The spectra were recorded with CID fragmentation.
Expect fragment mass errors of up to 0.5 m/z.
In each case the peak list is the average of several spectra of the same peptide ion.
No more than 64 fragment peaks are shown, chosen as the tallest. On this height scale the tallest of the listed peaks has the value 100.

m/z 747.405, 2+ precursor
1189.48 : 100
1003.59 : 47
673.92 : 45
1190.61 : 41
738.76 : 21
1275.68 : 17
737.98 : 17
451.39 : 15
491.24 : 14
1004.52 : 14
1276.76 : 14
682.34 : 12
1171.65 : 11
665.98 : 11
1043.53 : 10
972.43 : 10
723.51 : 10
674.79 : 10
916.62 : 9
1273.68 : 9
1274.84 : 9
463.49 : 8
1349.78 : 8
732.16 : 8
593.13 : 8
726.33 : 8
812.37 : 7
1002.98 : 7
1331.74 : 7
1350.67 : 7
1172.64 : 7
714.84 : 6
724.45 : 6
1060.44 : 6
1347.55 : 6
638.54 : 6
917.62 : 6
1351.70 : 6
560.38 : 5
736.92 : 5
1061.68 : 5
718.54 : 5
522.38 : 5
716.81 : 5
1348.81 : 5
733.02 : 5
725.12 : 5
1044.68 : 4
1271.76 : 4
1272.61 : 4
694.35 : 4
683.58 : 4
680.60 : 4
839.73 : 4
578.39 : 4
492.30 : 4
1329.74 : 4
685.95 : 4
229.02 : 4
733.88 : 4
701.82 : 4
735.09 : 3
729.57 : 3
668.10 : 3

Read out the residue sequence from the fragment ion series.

The precursor appears at m/z 747.405 with charge 2+; its neutral mass is 1492.795 Da.

The y-ion series, read from the C-terminus, with a start of 19.018 (water plus a proton):
y1 451.39: +432.37 = K(+304.21)
y2 522.38: +70.99 = A
y 682.34: +159.96 = a gap that fits C + G (order open)
y 916.62: +234.28 = a gap, left open
y 1003.59: +86.97 = S
How far from the last y ion to MH+? 490.21 = W with the terminal +304.21

b series, reading in from the N-terminus, initial value a proton (1.007):
b1 491.24: +490.23 = W with the terminal +304.21
b2 578.39: +87.15 = S
b 812.37: +233.98 = a gap, left open
b 972.43: +160.06 = a gap that fits C + G (order open)
b 1043.53: +71.10 = A
What remains between the final b ion and the whole peptide (MH+, less water)? 432.26 = K(+304.21)

What the steps support is [+304.2054]-WS{233.98}{160.06}AK[+304.2054]; they leave the rest open.

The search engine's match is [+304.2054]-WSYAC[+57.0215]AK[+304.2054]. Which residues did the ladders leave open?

233.98 = YA (calculated 234.100)
160.06 = C[+57.0215] (calculated 160.031)
Peptide mass: 1492.796 Da (calculated).

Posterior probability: 98%
Labelled peaks:
* 451.39 = y1
* 463.49 = a1
* 491.24 = b1
* 492.30 = b1 iso1
* 522.38 = y2
* 560.38 = b2-H2O
* 578.39 = b2
* 682.34 = y3
* 723.51 = b3-H2O
* 738.76 = precursor-H2O²⁺
* 812.37 = b4
* 916.62 = y5
* 917.62 = y5 iso1
* 972.43 = b5
* 1003.59 = y6
* 1004.52 = y6 iso1
* 1043.53 = b6
* 1044.68 = b6 iso1